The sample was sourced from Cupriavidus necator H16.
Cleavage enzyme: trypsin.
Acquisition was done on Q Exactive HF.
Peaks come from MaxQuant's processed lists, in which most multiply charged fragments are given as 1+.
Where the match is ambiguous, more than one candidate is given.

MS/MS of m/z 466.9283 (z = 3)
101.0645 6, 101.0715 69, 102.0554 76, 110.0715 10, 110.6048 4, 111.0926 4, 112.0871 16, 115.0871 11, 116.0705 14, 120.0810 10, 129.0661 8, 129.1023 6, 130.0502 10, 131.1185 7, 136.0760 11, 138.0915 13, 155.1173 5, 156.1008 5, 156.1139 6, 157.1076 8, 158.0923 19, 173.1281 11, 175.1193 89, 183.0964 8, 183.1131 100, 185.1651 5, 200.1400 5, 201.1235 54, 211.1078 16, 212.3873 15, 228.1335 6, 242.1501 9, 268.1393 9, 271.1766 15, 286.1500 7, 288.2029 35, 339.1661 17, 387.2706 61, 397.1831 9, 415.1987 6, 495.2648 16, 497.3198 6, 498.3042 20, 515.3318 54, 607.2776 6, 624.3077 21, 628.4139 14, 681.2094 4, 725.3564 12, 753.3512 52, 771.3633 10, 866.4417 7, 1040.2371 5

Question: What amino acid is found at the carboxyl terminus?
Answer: That is arginine (R).

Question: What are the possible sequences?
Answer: EVQREELQVLR - almost certain, 99%

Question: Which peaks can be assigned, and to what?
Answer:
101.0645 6 [unknown], 101.0715 69 [immonium Q], 102.0554 76 [a1], 110.0715 10 [unknown], 110.6048 4 [unknown], 111.0926 4 [unknown], 112.0871 16 [immonium R-NH3], 115.0871 11 [unknown], 116.0705 14 [unknown], 120.0810 10 [unknown], 129.0661 8 [unknown], 129.1023 6 [unknown], 130.0502 10 [unknown], 131.1185 7 [unknown], 136.0760 11 [unknown], 138.0915 13 [unknown], 155.1173 5 [unknown], 156.1008 5 [unknown], 156.1139 6 [unknown], 157.1076 8 [y1-H2O], 158.0923 19 [y1-NH3], 173.1281 11 [unknown], 175.1193 89 [y1], 183.0964 8 [unknown], 183.1131 100 [unknown], 185.1651 5 [unknown], 200.1400 5 [int VQ-CO], 201.1235 54 [a2], 211.1078 16 [b2-H2O], 212.3873 15 [unknown], 228.1335 6 [int VQ], 242.1501 9 [int LQ], 268.1393 9 [int RE-H2O], 271.1766 15 [y2-NH3], 286.1500 7 [int RE], 288.2029 35 [y2], 339.1661 17 [b3-H2O], 387.2706 61 [y3], 397.1831 9 [unknown], 415.1987 6 [unknown], 495.2648 16 [b4-H2O], 497.3198 6 [y4-H2O], 498.3042 20 [y4-NH3], 515.3318 54 [y4], 607.2776 6 [unknown], 624.3077 21 [b5-H2O], 628.4139 14 [y5], 681.2094 4 [unknown], 725.3564 12 [unknown], 753.3512 52 [b6-H2O], 771.3633 10 [b6], 866.4417 7 [b7-H2O], 1040.2371 5 [unknown]

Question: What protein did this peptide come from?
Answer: Membrane protein involved in colicin uptake (H16_A1430, Q0KBQ6), residues 110 to 120.